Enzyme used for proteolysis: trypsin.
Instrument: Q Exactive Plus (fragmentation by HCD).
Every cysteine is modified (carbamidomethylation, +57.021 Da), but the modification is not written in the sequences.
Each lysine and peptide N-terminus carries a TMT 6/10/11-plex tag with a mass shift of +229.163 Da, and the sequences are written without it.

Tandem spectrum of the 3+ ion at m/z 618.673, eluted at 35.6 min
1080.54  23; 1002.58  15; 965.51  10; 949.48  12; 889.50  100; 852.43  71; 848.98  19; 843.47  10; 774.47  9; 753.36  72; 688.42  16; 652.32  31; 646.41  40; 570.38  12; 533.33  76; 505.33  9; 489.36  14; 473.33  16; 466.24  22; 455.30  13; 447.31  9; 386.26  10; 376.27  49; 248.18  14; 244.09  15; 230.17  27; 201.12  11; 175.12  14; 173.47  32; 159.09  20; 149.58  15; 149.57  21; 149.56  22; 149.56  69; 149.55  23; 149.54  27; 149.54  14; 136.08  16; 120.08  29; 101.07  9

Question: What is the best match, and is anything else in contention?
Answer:
1. VGFIQDIVTWYQR (confidence 99%)

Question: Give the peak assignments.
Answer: immonium Q 101.07, immonium F 120.08, immonium Y 136.08, immonium W 159.09, y1 175.12, int. VT 201.12, tag ion 230.17, int. QD 244.09, b2 386.26, y3 466.24, a3 505.33, b3 533.33, b4 646.41, y4 652.32, y5 753.36, b5 774.47, y6 852.43, b6 889.50, b7 1002.58, y8 1080.54

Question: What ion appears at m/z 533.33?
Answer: Peak m/z 533.33 -> b3: the first 3 residues (VGF), charge 1+.